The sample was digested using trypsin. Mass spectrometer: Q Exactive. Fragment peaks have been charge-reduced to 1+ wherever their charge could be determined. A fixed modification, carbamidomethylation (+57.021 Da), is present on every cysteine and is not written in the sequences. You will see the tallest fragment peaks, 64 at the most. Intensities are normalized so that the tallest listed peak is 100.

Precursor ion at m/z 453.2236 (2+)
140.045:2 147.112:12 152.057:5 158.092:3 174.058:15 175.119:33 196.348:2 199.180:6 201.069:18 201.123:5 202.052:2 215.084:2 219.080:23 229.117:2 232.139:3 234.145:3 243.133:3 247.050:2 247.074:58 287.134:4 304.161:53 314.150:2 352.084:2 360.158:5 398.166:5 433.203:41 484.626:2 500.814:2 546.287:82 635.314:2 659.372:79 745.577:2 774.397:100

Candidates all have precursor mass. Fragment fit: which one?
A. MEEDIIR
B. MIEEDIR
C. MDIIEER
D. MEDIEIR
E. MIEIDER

Option C. Matched b and y ions: 2 for A, 2 for B, 8 for C, 2 for D and 3 for E.

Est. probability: 99%
Labelled peaks: 158.092 = y1-NH3 | 175.119 = y1 | 201.123 = int. DI-CO | 219.080 = a2 | 229.117 = int. DI | 243.133 = int. IE | 247.074 = b2 | 287.134 = y2-NH3 | 304.161 = y2 | 360.158 = b3 | 433.203 = y3 | 546.287 = y4 | 659.372 = y5 | 774.397 = y6